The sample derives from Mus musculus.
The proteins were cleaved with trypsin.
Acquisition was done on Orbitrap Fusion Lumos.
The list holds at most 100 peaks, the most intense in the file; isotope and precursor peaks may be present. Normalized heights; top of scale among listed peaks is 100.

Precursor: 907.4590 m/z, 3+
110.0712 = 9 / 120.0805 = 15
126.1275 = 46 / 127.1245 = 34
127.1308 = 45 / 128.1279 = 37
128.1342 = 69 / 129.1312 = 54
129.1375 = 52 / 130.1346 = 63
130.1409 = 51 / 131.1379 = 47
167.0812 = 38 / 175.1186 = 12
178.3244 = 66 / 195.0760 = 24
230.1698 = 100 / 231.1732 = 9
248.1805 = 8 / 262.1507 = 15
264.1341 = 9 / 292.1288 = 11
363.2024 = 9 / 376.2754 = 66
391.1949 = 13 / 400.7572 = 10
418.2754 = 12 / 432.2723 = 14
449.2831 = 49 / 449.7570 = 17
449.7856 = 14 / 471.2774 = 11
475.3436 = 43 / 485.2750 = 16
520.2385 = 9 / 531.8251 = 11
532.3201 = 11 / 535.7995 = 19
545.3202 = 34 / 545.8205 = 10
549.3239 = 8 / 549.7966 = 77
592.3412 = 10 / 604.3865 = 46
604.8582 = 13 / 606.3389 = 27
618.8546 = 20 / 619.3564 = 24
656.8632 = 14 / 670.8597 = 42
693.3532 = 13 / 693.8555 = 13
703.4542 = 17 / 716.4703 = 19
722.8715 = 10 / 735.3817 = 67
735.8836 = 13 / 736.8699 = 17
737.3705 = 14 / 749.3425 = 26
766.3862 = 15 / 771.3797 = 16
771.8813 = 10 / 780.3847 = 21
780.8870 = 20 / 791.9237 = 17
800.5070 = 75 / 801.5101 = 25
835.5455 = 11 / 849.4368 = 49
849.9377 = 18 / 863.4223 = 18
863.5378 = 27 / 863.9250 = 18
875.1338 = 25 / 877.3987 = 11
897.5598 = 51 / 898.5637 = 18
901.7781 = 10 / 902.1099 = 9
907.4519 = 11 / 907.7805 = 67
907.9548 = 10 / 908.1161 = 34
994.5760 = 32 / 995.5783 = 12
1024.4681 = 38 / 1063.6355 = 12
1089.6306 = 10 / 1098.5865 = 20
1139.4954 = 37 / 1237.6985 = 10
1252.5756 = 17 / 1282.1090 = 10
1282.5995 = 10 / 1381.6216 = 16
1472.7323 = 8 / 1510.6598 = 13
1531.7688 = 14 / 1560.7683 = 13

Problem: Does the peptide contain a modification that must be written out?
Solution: Yes, the following: a TMT 6/10/11-plex tag on the N-terminus, a TMT 6/10/11-plex tag on K2, methylthio (MMTS) blocking on C7, phosphorylation on S11 and a TMT 6/10/11-plex tag on K17.

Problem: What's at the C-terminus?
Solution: It is lysine (K).

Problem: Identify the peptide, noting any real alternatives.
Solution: [TMT6plex]-EK[TMT6plex]FPEFC[Methylthio]SSPS[Phospho]PPVEVK[TMT6plex] [95%]

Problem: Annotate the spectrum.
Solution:
m/z 120.0805: imm F
m/z 126.1275: reporter ion
m/z 127.1245: reporter ion
m/z 127.1308: reporter ion
m/z 128.1279: reporter ion
m/z 128.1342: reporter ion
m/z 129.1312: reporter ion
m/z 129.1375: reporter ion
m/z 130.1346: reporter ion
m/z 130.1409: reporter ion
m/z 131.1379: reporter ion
m/z 230.1698: whole tag
m/z 231.1732: whole tag isotope
m/z 376.2754: y1
m/z 400.7572: y5++
m/z 432.2723: b3++
m/z 449.2831: y6++
m/z 449.7856: y6++ isotope
m/z 475.3436: y2
m/z 532.3201: y8-H3PO4++
m/z 545.3202: b5++
m/z 545.8205: b5++ isotope
m/z 604.3865: y3
m/z 618.8546: b6++
m/z 619.3564: y10-H3PO4++
m/z 693.3532: b7++
m/z 693.8555: y11-H3PO4++
m/z 703.4542: y4
m/z 716.4703: b2
m/z 736.8699: b8++
m/z 737.3705: b8++ isotope
m/z 771.3797: b9-H2O++
m/z 771.8813: b9-H2O++ isotope
m/z 780.3847: b9++
m/z 780.8870: b9++ isotope
m/z 800.5070: y5
m/z 801.5101: y5 isotope
m/z 835.5455: a3
m/z 863.4223: b11-H3PO4++
m/z 863.5378: b3
m/z 863.9250: b11-H3PO4++ isotope
m/z 897.5598: y6
m/z 898.5637: y6 isotope
m/z 901.7781: precursor-NH3+++
m/z 902.1099: precursor-NH3+++ isotope
m/z 1063.6355: y8-H3PO4
m/z 1089.6306: b5
m/z 1237.6985: y10-H3PO4
m/z 1472.7323: b8

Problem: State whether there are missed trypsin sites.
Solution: No cut occurred after K2, so the count is 1.